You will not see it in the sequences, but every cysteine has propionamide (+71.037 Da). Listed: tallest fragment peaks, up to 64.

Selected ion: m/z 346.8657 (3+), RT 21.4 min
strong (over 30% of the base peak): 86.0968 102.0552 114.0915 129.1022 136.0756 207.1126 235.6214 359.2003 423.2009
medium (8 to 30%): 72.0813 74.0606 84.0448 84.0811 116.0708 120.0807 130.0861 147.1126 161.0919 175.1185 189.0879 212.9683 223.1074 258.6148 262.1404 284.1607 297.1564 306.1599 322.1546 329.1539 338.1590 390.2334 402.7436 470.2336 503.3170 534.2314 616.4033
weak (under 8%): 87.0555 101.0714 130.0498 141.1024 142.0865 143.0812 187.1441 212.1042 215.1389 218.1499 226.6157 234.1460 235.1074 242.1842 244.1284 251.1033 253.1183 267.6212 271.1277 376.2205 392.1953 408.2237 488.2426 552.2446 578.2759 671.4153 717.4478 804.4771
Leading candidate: AYSTLIKDK
Confidence in the match: 0.99
Elemental formula: C47H79N11O15
Mass error: -0.4 ppm
Intensity explained: 39%
Cleavages seen: 7 of 8
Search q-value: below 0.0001
Protein: Carnitine O-acetyltransferase (CRAT, Q08DN5)
Peak assignments: Imm-Y 136.0756, Imm-L/I 86.0968, a2 207.1126, y1-H2O 129.1022, y1 147.1126, y5 616.4033, Imm-K-NH3 84.0811, y4 503.3170, y2 262.1404, y7^2+ 402.7436, y3 390.2334, y1-NH3 130.0861, y1^2+ 74.0606, y6 717.4478, y7 804.4771, y2-H2O 244.1284, b2 235.1074

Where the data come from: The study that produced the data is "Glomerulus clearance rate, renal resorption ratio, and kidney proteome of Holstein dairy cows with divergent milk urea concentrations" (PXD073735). The sample derives from Bos taurus. Kidney cortex and medulla powder was lysed, separated by SDS-PAGE, and each lane cut into 10 slices for in-gel trypsin digestion. Peptides were run on EASY-nLC 1200 C18 nanoLC with a Q Exactive HF Orbitrap; slice data merged per animal. Conditions of this sample: strain: German Holstein; material: kidney cortex and medulla; medium: total mixed ration, 15% crude protein. The digesting enzyme was trypsin. Instrument | Q Exactive HF.